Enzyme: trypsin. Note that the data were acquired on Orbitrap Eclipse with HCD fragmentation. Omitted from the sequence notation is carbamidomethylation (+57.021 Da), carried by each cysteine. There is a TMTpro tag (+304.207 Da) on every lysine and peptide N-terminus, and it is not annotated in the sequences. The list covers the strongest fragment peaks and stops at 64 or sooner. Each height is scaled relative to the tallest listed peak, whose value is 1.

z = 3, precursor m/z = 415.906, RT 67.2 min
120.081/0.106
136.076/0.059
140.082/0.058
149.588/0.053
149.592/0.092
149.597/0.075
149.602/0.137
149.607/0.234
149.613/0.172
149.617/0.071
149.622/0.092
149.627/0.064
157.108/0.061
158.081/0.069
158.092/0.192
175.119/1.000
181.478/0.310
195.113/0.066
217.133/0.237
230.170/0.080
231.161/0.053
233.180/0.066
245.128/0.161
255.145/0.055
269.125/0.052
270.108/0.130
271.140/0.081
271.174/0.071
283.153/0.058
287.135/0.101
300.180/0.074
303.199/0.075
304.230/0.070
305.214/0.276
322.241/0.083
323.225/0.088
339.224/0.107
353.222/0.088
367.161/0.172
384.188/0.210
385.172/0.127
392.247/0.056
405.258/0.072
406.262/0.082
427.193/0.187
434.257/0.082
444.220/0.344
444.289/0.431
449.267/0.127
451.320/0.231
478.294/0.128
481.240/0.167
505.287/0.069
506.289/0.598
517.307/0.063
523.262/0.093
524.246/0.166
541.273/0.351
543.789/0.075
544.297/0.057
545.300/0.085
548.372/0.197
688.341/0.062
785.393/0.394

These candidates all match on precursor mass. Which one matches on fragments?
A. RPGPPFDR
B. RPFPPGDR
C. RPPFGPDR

B, RPFPPGDR. Ion matches (b and y): 5 for A, 8 for B and 5 for C.

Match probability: 99%
Peak identities:
mz,ion
175.119,y1
444.220,y4
541.273,y5
271.140,y5^2
688.341,y6
785.393,y7
231.161,b1^2
353.222,b3^2
157.108,y1-H2O
158.092,y1-NH3
427.193,y4-NH3
523.262,y5-H2O
524.246,y5-NH3
271.174,b2-NH3^2
270.108,int. PGD
367.161,int. PPGD
120.081,immonium F
305.214,tag ion